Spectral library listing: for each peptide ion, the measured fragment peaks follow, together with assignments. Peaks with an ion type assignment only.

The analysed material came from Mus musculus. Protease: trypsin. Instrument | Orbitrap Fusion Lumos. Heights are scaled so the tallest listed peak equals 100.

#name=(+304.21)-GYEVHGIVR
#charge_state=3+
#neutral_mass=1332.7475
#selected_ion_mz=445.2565
| m/z (Th) | height | Annotation |
| ---: | ---: | ---: |
| 110.071 | 100 | imm. H |
| 112.087 | 4 | imm. R-NH3 |
| 136.075 | 32 | imm. Y |
| 143.117 | 9 | int(GI-CO) |
| 158.092 | 12 | y1-NH3 |
| 167.092 | 4 | int(HG-CO) |
| 171.112 | 7 | int(GI) |
| 175.119 | 50 | y1 |
| 195.087 | 23 | int(HG) |
| 237.134 | 7 | int(VH) |
| 257.160 | 24 | y2-NH3 |
| 270.181 | 3 | int(GIV) |
| 274.187 | 9 | y2 |
| 293.112 | 3 | int(YE) |
| 294.155 | 5 | int(VHG) |
| 305.214 | 10 | tag ion |
| 308.171 | 19 | int(HGI) |
| 362.235 | 43 | b1 |
| 387.271 | 8 | y3 |
| 407.239 | 10 | int(VHGI) |
| 427.265 | 8 | y4-NH3 |
| 465.243 | 6 | b6-H2O++ |
| 497.303 | 30 | a2 |
| 525.298 | 51 | b2 |
| 564.324 | 8 | y5-NH3 |
| 581.350 | 86 | y5 |
| 626.345 | 27 | a3 |
| 654.340 | 74 | b3 |
| 680.418 | 18 | y6 |
| 725.414 | 8 | a4 |
| 753.408 | 15 | b4 |
| 791.450 | 3 | y7-H2O |
| 809.459 | 10 | y7 |
| 972.522 | 7 | y8 |
$$$$
Confidence: 99%

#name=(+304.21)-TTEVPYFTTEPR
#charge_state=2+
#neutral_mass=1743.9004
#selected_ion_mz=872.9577
| m/z (Th) | height | Annotation |
| ---: | ---: | ---: |
| 120.080 | 8 | imm. F |
| 136.075 | 9 | imm. Y |
| 158.092 | 10 | y1-NH3 |
| 175.118 | 28 | y1 |
| 231.097 | 6 | int(TE) |
| 233.128 | 19 | int(PY-CO) |
| 255.144 | 33 | y2-NH3 |
| 261.123 | 26 | int(PY) |
| 272.171 | 100 | y2 |
| 305.214 | 21 | tag ion |
| 378.266 | 5 | a1 |
| 406.261 | 11 | b1 |
| 408.191 | 13 | int(PYF) |
| 502.261 | 5 | y4 |
| 507.308 | 8 | b2 |
| 509.239 | 6 | int(PYFT) |
| 603.308 | 4 | y5 |
| 608.357 | 10 | a3 |
| 636.351 | 46 | b3 |
| 707.425 | 8 | a4 |
| 735.419 | 34 | b4 |
| 739.329 | 5 | int(PYFTTE) |
| 750.376 | 4 | y6 |
| 1010.492 | 25 | y8 |
| 1109.561 | 18 | y9 |
| 1238.603 | 5 | y10 |
| 1339.650 | 6 | y11 |
$$$$
Confidence: 99%